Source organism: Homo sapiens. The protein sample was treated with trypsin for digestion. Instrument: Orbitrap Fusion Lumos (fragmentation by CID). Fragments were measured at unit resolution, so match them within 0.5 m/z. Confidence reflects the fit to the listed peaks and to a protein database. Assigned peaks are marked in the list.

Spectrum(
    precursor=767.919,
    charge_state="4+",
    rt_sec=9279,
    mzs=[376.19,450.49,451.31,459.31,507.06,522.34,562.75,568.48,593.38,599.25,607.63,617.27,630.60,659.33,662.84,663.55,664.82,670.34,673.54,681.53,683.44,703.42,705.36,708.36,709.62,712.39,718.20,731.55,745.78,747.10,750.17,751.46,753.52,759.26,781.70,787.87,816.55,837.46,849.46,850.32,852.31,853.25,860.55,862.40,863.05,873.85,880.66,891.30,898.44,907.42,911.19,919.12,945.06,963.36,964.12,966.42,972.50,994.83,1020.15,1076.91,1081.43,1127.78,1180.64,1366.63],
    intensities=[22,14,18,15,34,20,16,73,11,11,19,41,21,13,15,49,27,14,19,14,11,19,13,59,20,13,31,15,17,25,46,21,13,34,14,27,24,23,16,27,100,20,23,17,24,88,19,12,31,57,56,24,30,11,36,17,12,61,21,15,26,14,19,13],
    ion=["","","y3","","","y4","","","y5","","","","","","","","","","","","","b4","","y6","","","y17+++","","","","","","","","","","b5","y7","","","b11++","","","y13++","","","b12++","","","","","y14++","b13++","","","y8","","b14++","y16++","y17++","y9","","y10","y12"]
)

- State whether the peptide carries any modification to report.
  Yes. To be listed: a TMT 6/10/11-plex tag on the N-terminus and a TMT 6/10/11-plex tag on K11.

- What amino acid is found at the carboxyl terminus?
  Arginine [R].

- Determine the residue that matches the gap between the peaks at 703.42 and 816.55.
  The interval measures 113.13 and matches leucine or isoleucine (L/I), residue mass 113.08.

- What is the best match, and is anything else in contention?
  [+229.1629]-VLFNITLDSIK[+229.1629]GEVDEEDAALYR [0.99]